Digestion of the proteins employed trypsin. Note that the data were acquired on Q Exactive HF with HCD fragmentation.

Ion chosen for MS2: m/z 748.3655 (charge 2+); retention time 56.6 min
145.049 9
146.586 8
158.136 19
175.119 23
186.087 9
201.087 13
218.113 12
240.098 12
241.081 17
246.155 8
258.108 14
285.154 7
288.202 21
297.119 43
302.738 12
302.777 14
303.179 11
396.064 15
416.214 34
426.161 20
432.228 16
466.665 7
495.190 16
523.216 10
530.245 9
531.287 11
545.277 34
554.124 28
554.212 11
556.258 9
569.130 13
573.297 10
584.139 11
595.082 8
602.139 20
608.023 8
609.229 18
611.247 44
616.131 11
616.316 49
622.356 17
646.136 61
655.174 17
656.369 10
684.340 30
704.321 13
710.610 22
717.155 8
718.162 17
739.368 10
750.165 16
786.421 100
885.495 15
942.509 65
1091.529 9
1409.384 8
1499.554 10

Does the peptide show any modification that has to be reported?
Modified: yes (cyclisation to pyroglutamate on the N-terminus).

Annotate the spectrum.
175.119: y1, 303.179: y2, 545.277: y5, 616.316: y6, 786.421: y8, 885.495: y9, 942.509: y10, 297.119: b3, 426.161: b4, 611.247: b6, 684.340: y14-NH3 2+, 186.087: internal GQ, 240.098: internal QE-H2O, 258.108: internal QE, 285.154: internal QGV

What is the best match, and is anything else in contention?
[-17.0265]-QGQEQGVGLAGGQQR, probability 99%

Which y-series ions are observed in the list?
y1, y2, y5, y6, y8, y9 and y10.

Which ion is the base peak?
m/z 786.421 = y8; the last 8 residues (GLAGGQQR), charge 1+.

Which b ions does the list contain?
b3, b4 and b6.